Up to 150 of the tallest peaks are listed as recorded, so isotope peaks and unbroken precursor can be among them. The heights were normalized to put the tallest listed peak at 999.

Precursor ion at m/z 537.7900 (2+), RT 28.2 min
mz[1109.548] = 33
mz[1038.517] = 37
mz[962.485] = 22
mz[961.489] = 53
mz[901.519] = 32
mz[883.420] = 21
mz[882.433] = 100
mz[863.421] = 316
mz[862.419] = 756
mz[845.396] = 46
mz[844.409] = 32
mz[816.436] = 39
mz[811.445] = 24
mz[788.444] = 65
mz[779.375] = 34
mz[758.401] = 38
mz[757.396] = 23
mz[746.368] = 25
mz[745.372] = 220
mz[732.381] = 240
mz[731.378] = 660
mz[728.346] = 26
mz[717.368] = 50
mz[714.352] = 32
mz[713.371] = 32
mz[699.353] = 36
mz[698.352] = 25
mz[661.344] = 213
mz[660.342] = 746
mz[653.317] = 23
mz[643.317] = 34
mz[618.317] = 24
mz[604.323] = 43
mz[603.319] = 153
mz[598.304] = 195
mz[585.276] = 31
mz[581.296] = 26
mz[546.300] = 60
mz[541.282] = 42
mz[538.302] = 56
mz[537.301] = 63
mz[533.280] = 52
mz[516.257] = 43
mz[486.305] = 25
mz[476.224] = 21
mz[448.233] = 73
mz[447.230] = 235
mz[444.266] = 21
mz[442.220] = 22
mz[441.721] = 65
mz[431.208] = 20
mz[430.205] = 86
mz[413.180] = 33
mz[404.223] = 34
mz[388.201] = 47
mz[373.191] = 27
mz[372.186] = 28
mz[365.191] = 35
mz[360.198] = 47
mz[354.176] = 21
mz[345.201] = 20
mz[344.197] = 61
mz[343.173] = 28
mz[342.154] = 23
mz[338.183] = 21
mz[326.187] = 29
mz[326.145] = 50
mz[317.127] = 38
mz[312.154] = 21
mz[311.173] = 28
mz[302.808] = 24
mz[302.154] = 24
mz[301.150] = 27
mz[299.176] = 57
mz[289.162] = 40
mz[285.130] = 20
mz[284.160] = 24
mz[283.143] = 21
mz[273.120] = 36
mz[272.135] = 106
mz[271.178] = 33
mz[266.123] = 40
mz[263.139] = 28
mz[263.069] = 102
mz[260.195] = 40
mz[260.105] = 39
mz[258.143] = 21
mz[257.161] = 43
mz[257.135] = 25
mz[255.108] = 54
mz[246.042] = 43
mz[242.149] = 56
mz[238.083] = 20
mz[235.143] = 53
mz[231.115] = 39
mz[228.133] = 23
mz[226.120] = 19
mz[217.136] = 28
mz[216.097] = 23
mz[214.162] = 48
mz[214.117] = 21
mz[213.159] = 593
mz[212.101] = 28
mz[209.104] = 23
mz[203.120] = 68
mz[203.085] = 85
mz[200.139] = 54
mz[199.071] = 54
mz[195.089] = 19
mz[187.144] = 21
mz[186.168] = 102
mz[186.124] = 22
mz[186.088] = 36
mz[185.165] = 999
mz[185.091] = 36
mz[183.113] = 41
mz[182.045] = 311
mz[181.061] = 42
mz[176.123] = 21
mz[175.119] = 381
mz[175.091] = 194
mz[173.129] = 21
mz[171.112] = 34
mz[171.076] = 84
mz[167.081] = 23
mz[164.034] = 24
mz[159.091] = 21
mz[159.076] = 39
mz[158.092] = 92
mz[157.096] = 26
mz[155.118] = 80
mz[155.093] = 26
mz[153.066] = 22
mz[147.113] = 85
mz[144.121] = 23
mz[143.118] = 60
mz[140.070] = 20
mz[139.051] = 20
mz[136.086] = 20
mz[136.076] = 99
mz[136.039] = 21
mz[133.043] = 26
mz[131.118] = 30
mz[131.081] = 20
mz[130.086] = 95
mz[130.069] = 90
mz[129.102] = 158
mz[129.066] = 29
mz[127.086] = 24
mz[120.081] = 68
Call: LVMAGGVSANR (0.99)
Modifications: none
Error: +0.3 ppm
Source protein: tRNA N6-adenosine threonylcarbamoyltransferase (tsaD, B4EW57)
Order not shown by the fragments: none
Labelled peaks: AG internal = 129.066, GV-CO internal = 129.102, SA-CO internal = 131.081, GV internal = 157.096, y1-NH3 = 158.092, SA internal = 159.076, MA-CO internal = 175.091, y1 = 175.119, y1 isotope = 176.123, a2 = 185.165, AN internal = 186.088, a2 isotope = 186.168, MA internal = 203.085, VM-CO internal = 203.120, b2 = 213.159, GGV internal = 214.117, b2 isotope = 214.162, VM internal = 231.115, SAN-H2O internal = 255.108, VSA internal = 258.143, MAG internal = 260.105, y2-NH3 = 272.135, SAN internal = 273.120, y2 = 289.162, GGVS internal = 301.150, VMA internal = 302.154, MAGG internal = 317.127, b3-H2O = 326.187, y3-NH3 = 343.173, b3 = 344.197, b3 isotope = 345.201, y3 = 360.198, VSAN internal = 372.186, y4-NH3 = 430.205, y4-NH3 isotope = 431.208, y4 = 447.230, y4 isotope = 448.233, y5 = 546.300, y6 = 603.319, y6 isotope = 604.323, y7-NH3 = 643.317, y7 = 660.342, y7 isotope = 661.344, y8-H2O = 713.371, y8-NH3 = 714.352, y8 = 731.378, y8 isotope = 732.381, y9-H2O = 844.409, y9-NH3 = 845.396, y9 = 862.419, y9 isotope = 863.421, y10 = 961.489, y10 isotope = 962.485
Probable second peptide in the scan: DM[Oxidation]LQAGVHFGHQTR/3 at m/z 538.26, with b2 = 263.069, y3 = 404.223, y4 = 541.282, y5 = 598.304, y6 = 745.372, y7 = 882.433, y9 = 1038.517

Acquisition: The study's record names Candida albicans and Proteus mirabilis HI4320. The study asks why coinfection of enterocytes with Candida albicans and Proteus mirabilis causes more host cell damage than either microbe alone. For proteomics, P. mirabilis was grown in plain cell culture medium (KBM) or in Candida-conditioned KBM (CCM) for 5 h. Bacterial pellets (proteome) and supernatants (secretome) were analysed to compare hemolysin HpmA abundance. Sample details: strain: HI4320; medium: KBM cell culture medium; treatment: none (unconditioned medium); time: 5 h. enzyme=trypsin. Spectra from Q Exactive HF.